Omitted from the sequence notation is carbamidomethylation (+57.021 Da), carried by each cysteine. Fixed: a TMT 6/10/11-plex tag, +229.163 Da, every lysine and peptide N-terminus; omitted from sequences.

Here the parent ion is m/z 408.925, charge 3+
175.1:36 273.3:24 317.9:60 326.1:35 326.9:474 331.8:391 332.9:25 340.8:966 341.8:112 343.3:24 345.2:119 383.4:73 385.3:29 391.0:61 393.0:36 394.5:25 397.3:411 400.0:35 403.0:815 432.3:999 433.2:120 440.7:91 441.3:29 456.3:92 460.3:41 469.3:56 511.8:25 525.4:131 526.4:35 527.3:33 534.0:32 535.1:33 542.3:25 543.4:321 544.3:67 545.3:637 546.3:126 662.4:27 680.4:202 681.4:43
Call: LISHLSGIR
How sure: 99%
Other contenders: nothing close
Modified residues: only the fixed ones | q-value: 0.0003 | Protein: Serine beta-lactamase-like protein LACTB, mitochondrial (Lactb, D3ZFJ6) | Precursor neutral mass: 1223.753 Da | Residues whose order the peaks leave open: none
Ion assignments:
y1 175.1
y3 345.2
y4 432.3
y5 545.3
y5^2 273.3
y7^2 385.3
b1 343.3
b2 456.3
b3 543.4
b4 680.4
b4^2 340.8
b5^2 397.3
b6^2 440.7
b7^2 469.3
b3-H2O 525.4
b4-H2O 662.4
b4-H2O^2 331.8
prec-H2O^3 403.0
y4 iso1 433.2
b3-H2O iso1 526.4
b3 iso1 544.3
y5 iso1 546.3
b4 iso1 681.4

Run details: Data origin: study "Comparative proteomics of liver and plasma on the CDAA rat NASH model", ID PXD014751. Taxonomy: Rattus norvegicus. The sample: strain: Han Wistar (RjHan:WI); time: 12 weeks on diet; diet: CDAA and CSAA animals mixed in one TMT plex. Enzyme used for proteolysis: trypsin. How were the spectra acquired? On Orbitrap Fusion Lumos, using CID. Fragments were measured at unit resolution, so match them within 0.5 m/z.